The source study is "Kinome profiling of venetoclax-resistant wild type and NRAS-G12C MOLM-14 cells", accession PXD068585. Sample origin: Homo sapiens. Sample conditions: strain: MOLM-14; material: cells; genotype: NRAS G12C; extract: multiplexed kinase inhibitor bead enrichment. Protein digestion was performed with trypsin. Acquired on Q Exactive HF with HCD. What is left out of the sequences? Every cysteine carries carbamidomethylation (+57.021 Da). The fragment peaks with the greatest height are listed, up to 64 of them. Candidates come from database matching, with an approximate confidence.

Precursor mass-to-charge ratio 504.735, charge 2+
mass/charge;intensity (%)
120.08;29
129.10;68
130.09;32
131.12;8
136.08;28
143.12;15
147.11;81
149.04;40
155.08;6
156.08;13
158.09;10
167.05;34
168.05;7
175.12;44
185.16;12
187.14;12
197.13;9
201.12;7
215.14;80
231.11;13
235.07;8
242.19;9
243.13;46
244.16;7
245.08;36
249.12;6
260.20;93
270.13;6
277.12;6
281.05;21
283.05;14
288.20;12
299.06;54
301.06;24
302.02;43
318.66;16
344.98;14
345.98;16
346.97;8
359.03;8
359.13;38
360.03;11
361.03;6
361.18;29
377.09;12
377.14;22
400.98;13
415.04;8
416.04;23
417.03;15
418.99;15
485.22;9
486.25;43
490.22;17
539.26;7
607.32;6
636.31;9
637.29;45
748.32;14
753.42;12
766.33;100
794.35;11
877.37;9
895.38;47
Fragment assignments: 120.08 imm(F) | 158.09 y1-NH3 | 175.12 y1 | 215.14 a2 | 243.13 b2 | 361.18 y3 | 490.22 y4 | 637.29 y5 | 748.32 y6-H2O | 766.33 y6 | 877.37 y7-H2O | 895.38 y7
Peptide call: LEEFEGER
Assignment confidence: very high, 99%
Lower-ranked matches: none close
Calculated monoisotopic mass: 1007.4560 Da
Share of listed intensity explained: 31%
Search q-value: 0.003
Protein match: Golgin subfamily A member 3 (GOLGA3, Q08378)
Position in protein: 674-681
Observed mass: 1007.455 Da
Residues whose order the peaks leave open: G6-E7